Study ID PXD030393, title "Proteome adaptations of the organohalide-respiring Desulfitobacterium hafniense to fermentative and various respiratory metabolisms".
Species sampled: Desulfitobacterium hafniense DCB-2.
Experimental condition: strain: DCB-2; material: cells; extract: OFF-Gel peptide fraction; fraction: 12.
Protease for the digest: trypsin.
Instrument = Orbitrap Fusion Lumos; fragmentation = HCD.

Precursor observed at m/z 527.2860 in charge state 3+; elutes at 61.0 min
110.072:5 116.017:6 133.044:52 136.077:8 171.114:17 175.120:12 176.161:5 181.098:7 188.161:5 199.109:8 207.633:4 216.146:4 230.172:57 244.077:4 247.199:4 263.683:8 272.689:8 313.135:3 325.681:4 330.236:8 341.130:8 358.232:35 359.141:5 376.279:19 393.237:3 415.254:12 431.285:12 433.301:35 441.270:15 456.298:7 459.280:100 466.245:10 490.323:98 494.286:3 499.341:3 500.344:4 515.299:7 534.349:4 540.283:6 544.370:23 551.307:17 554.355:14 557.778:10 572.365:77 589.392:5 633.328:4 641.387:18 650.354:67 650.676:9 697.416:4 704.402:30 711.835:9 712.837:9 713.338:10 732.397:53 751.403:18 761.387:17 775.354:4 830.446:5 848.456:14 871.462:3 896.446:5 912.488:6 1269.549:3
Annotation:
mz,ion
459.280,b2
490.323,y3
572.365,b3
650.354,y4
230.172,intact tag
732.397,b4
133.044,imm C(cam)
433.301,y2
358.232,b1
704.402,a4
544.370,a3
376.279,y1
751.403,y5
171.114,internal PT-CO
441.270,b2-H2O
848.456,y6
554.355,b3-H2O
431.285,a2
199.109,internal PT
330.236,a1
341.130,internal C[+57.0215]PT-H2O
181.098,internal PT-H2O
912.488,b6-H2O
359.141,internal C[+57.0215]PT
830.446,y6-H2O
633.328,y4-NH3
325.681,y4++
What it could be:
#1 [+229.1629]-QTIC[+57.0215]PTC[+57.0215]GGK[+229.1629]: secure, 99%
Modified residues: a TMT 6/10/11-plex tag on the N-terminus, carbamidomethylation on C4, carbamidomethylation on C7 and a TMT 6/10/11-plex tag on K10; Molecular formula: C60[13C]8H116N16[15N]2O20S2; Mass error: +6.2 ppm; Intensity explained: 75%; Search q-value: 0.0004; Neutral mass: 1578.836 Da; Residues the ladder does not order: none